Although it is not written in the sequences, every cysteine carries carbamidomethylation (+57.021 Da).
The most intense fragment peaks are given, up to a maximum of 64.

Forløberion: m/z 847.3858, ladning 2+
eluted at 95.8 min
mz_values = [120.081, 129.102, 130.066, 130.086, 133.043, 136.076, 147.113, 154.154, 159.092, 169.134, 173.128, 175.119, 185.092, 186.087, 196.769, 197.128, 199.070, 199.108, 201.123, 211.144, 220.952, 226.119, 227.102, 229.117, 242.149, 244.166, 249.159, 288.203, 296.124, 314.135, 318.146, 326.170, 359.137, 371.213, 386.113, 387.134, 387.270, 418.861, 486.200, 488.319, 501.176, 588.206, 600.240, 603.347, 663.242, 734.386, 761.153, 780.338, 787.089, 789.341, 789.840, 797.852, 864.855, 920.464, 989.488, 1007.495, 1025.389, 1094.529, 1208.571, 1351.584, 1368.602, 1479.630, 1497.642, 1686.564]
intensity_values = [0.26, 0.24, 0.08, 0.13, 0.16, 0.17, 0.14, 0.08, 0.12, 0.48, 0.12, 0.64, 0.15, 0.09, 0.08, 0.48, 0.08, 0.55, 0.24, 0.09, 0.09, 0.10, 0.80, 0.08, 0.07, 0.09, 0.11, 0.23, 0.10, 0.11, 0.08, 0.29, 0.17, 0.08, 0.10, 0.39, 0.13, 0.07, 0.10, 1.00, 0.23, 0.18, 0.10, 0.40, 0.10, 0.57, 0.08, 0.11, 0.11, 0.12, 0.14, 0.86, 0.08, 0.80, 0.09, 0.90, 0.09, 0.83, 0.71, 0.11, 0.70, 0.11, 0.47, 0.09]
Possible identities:
1. VPECNSSWMDTVIR (confidence 0.99)
Modifications: only the fixed ones | Share of listed intensity explained: 79% | Bond coverage: 13 of 13 | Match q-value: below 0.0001 | From protein: Acetyltransferase component of pyruvate dehydrogenase complex (dlat, A0A8P4KE63) | Position in protein: 484-497 | Observed mass: 1692.757 Da | Stretches of unproven order: none
Peak assignments:
133.043: immonium C(cam)
159.092: immonium W
169.134: a2
173.128: int TV-28
175.119: y1
197.128: b2
199.108: int PE-28
201.123: int TV
227.102: int PE
288.203: y2
326.170: b3
387.134: int PEC
387.270: y3
486.200: b4
488.319: y4
501.176: int PECN
588.206: int PECNS
600.240: b5
603.347: y5
734.386: y6
789.341: y13-17^2+
789.840: y13-17^2+ iso1
797.852: y13^2+
920.464: y7
989.488: y8-18
1007.495: y8
1094.529: y9
1208.571: y10
1351.584: y11-17
1368.602: y11
1479.630: y12-18
1497.642: y12

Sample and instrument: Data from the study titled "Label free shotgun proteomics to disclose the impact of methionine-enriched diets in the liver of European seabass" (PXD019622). Sample: Dicentrarchus labrax. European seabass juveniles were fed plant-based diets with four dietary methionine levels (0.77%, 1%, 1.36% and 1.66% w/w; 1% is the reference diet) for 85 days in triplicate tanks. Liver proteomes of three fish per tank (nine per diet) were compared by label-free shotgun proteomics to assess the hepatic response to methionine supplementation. Sample details: material: liver; time: 85 days of feeding. Cleaved with trypsin. Spectra were acquired on Q Exactive.